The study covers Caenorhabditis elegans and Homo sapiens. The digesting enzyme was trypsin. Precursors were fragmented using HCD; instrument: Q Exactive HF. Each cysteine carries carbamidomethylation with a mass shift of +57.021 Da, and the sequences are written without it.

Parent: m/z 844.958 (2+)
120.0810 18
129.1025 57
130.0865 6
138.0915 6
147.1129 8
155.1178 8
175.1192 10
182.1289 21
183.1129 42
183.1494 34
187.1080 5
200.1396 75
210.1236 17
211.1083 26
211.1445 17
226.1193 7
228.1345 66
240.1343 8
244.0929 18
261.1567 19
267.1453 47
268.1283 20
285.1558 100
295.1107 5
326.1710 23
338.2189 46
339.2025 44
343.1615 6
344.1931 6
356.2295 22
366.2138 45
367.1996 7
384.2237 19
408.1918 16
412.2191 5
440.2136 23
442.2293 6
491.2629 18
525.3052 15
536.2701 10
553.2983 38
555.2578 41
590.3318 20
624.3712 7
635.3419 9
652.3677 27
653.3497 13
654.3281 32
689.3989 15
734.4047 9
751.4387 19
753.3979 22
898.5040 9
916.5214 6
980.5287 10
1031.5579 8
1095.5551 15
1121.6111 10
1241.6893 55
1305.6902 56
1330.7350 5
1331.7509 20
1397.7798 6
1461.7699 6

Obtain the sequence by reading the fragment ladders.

The neutral mass of the precursor (m/z 844.958, 2+) is 1687.901 Da.

The y-ion series, read from the C-terminus, with a start of 19.018 (water plus a proton):
y1 147.1129: +128.0951 = K
y2 261.1567: +114.0438 = N
y3 408.1918: +147.0351 = M(+15.99)
y4 555.2578: +147.0660 = F
y5 654.3281: +99.0703 = V
y6 753.3979: +99.0698 = V
y8 980.5287: +227.1308 = a gap consistent with A + R, or L/I + N, or Q + V
y9 1095.5551: +115.0264 = D
y11 1305.6902: +210.1351 = a gap consistent with L/I + P
y13 1461.7699: +156.0797 = a gap consistent with G + V
Step from the final y ion to the whole peptide (MH+): 227.14 = a gap consistent with A + R, or L/I + N, or Q + V

b-ion ladder, read starting at the N-terminus, from a single proton (1.007):
b2 228.1345: +227.1272 = a gap consistent with A + R, or L/I + N, or Q + V
b3 285.1558: +57.0213 = G
b4 384.2237: +99.0679 = V

So far the sequence reads [227.1272 Da]GV[210.1351 Da]D[227.1308 Da]VVFM[Oxidation]NK, with masses in place of the unread parts.

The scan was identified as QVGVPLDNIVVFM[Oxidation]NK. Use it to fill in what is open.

QV accounts for the 227.1272 gap (calc. 227.127).
PL accounts for the 210.1351 gap (calc. 210.137).
NI accounts for the 227.1308 gap (calc. 227.127).
Whole peptide: calculated 1687.897 Da, measured 1687.901.

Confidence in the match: confident, 99%
What each peak is: 147.1129 y(1), 261.1567 y(2), 408.1918 y(3), 555.2578 y(4), 654.3281 y(5), 753.3979 y(6), 980.5287 y(8), 1095.5551 y(9), 1305.6902 y(11), 653.3497 y(11)(2+), 1461.7699 y(13), 228.1345 b(2), 285.1558 b(3), 384.2237 b(4), 129.1025 y(1)-18, 130.0865 y(1)-17, 344.1931 y(3)-64, 491.2629 y(4)-64, 590.3318 y(5)-64, 689.3989 y(6)-64, 916.5214 y(8)-64, 1031.5579 y(9)-64, 1241.6893 y(11)-64, 1397.7798 y(13)-64, 210.1236 b(2)-18, 211.1083 b(2)-17, 267.1453 b(3)-18, 268.1283 b(3)-17, 366.2138 b(4)-18, 367.1996 b(4)-17, 200.1396 a(2), 356.2295 a(4), 183.1494 internal PL-28, 211.1445 internal PL, 295.1107 internal FM[Oxidation], 326.1710 internal PLD, 343.1615 internal LDN, 440.2136 internal PLDN, 442.2293 internal DNIV, 553.2983 internal PLDNI, 652.3677 internal PLDNIV, 120.0810 imm(F)